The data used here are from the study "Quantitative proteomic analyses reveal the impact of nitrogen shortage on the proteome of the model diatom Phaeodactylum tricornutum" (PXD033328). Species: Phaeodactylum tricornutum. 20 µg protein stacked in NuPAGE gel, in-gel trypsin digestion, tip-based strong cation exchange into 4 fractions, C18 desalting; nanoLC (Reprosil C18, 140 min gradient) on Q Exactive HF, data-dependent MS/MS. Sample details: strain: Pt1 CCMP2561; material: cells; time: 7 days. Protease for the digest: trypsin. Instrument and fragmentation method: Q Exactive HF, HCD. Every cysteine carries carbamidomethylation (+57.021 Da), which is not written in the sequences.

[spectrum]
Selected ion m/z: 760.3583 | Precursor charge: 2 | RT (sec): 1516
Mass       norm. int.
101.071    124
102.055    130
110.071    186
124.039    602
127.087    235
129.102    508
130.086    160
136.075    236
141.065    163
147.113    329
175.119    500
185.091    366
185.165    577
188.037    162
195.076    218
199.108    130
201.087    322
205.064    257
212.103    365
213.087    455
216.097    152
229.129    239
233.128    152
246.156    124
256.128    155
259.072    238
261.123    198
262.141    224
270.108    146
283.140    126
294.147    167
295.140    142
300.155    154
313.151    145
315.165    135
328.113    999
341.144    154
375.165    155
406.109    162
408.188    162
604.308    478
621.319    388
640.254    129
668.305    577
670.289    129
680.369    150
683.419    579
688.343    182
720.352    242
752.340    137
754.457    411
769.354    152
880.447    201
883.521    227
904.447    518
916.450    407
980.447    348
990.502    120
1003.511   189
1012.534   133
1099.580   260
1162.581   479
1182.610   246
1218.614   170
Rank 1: LVPDDPNTPYNM(ox)K
Est. probability: 0.99
Alternative assignments: -
Formula: C66H102N16O23S | Calculated mass: 1518.7024 Da | Mass error: -0.3 ppm | Bonds covered: 6 of 12 | Source protein: Acetyl-coenzyme A carboxylase carboxyl transferase subunit beta domain-containing protein (PTTT1_LOCUS11168, A0A8J9X1Y7) | Taxon: Phaeodactylum tricornutum | Observed mass: 1518.702 Da | Order not shown by the fragments: L1-D5, P6-N7, P9-Y10
Peak labels: 147.113 y1+, 294.147 y2+, 408.188 y3+, 668.305 y5+, 769.354 y6+, 980.447 y8+, 129.102 y1-H2O+, 130.086 y1-NH3+, 604.308 y5-CH4SO+, 916.450 y8-CH4SO+, 185.165 a2+, 136.075 imm Y